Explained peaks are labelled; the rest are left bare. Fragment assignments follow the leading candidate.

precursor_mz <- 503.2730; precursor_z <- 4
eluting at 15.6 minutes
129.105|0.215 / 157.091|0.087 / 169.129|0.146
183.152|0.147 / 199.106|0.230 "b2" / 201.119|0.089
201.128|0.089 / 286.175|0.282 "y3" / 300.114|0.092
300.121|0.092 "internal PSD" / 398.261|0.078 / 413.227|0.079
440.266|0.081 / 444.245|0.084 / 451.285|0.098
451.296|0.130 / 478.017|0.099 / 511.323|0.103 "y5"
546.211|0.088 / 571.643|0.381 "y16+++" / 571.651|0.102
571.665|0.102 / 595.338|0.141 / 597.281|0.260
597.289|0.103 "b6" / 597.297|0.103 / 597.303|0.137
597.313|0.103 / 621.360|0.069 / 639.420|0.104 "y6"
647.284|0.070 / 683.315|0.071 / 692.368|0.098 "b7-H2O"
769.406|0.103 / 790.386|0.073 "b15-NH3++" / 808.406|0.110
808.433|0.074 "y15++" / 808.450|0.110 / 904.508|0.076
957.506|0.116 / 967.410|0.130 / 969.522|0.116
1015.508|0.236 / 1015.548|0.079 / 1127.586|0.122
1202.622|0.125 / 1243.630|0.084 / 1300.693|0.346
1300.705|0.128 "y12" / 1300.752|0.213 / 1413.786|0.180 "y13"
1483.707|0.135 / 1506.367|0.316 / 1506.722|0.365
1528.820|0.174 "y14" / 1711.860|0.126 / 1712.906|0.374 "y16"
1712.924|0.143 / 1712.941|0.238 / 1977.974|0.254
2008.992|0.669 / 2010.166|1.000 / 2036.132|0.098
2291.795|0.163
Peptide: TPVPSDIDISRSCKPKPIG
ID confidence: 0.99
Mods: none
Calculated monoisotopic mass: 2009.0616 Da
Intensity explained: 23%
From protein: C-1-tetrahydrofolate synthase, cytoplasmic (MTHFD1, P11586)
Residues: 314-332
Observed mass: 2009.063 Da
Order taken from the database: T1-P2, D8-C13, P15-K16, P17-G19

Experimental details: The biological material was derived from Homo sapiens. The sample: run type: fraction series; strain: IHW09052; material: HLA-homozygous B lymphoblastoid cells; medium: RPMI with 15% fetal bovine serum and sodium pyruvate; extract: HLA-DQ-bound peptides (SPVL3 antibody affinity eluate); fraction: RP-HPLC fraction 19. Data were acquired on peptides that had not been treated with a protease. The experiment used TripleTOF 5600 as its mass spectrometer.